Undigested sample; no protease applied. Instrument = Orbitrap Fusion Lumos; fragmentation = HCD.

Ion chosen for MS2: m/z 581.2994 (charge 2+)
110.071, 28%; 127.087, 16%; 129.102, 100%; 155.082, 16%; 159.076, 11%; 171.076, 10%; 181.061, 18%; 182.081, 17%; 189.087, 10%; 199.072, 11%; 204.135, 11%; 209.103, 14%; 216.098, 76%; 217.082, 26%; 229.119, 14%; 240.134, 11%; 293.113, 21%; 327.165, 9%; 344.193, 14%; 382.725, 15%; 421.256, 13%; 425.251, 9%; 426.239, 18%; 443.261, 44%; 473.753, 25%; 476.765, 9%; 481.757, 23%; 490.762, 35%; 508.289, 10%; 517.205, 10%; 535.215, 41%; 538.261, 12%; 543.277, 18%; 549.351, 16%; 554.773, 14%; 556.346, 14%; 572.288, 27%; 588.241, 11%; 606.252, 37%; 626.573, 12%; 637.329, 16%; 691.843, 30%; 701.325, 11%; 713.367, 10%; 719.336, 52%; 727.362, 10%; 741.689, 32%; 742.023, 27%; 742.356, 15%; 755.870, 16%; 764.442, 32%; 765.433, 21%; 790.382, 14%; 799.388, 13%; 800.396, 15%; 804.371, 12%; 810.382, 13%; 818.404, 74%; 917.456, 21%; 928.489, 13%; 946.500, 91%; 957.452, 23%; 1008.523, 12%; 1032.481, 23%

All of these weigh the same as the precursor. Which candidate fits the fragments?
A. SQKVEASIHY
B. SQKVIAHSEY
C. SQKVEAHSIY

The answer is B, SQKVIAHSEY. Matched ions (b and y): 9 for A, 15 for B and 9 for C.

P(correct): 99%
Assigned peaks: 182.081 (y1); 535.215 (y4); 606.252 (y5); 719.336 (y6); 818.404 (y7); 946.500 (y8); 473.753 (y8^2); 216.098 (b2); 344.193 (b3); 443.261 (b4); 556.346 (b5); 764.442 (b7); 382.725 (b7^2); 426.239 (b8^2); 490.762 (b9^2); 293.113 (y2-H2O); 517.205 (y4-H2O); 588.241 (y5-H2O); 701.325 (y6-H2O); 800.396 (y7-H2O); 928.489 (y8-H2O); 199.072 (b2-NH3); 327.165 (b3-NH3); 425.251 (b4-H2O); 481.757 (b9-H2O^2); 572.288 (precursor-H2O^2); 189.087 (int(SE-CO)); 209.103 (int(AH)); 217.082 (int(SE)); 421.256 (int(VIAH)); 110.071 (imm(H))